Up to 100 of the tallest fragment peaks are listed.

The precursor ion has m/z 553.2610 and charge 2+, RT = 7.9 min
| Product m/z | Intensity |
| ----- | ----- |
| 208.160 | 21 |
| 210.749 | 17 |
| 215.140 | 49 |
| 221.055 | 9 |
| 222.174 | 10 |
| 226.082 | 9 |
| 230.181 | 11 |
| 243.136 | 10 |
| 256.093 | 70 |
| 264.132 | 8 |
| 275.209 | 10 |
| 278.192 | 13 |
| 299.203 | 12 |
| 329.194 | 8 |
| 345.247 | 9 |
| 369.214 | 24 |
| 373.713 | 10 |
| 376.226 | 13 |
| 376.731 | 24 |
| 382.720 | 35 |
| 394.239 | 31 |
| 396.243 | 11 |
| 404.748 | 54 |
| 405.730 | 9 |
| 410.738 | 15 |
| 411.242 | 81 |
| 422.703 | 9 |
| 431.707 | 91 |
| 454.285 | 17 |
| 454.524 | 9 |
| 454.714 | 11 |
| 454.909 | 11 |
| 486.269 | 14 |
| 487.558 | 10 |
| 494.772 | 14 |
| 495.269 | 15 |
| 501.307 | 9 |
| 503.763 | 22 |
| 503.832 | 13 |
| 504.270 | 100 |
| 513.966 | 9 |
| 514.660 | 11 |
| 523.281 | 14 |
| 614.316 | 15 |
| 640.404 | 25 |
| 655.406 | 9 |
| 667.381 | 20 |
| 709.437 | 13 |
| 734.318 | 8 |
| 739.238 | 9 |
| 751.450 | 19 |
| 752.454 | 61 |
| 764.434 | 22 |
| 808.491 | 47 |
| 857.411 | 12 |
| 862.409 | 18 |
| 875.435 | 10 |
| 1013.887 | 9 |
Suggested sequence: GES[Phospho]PK[Label:2H(4)]EWGK[Label:2H(4)] [0.99]
Monoisotopic mass: 1104.5093 Da
Bond coverage: 5 of 8
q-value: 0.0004
From protein: Zinc finger protein 746 (ZNF746, Q6NUN9)
Location: 104-112
Organism: Homo sapiens
Neutral mass: 1104.507 Da
Assignments:
m/z 208.160: y2
m/z 243.136: b5-98^2
m/z 256.093: b3-98
m/z 376.226: y3-18
m/z 376.731: y6^2
m/z 394.239: y3
m/z 411.242: y7-98^2
m/z 504.270: parent-98^2
m/z 523.281: y4
m/z 655.406: y5
m/z 752.454: y6
m/z 857.411: b8-98

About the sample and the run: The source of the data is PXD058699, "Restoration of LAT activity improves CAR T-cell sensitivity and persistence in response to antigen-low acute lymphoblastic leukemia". The sample derives from Homo sapiens. Conditions of this sample: strain: Jurkat (CD22BBz CAR clone) co-incubated with NALM6; material: cells; time: 15 min co-incubation; extract: phosphopeptides (TiO2 and Fe-NTA enrichment); fraction: high pH fraction 5. The enzyme used for digestion was trypsin. Instrument and fragmentation method: Q Exactive HF-X, HCD.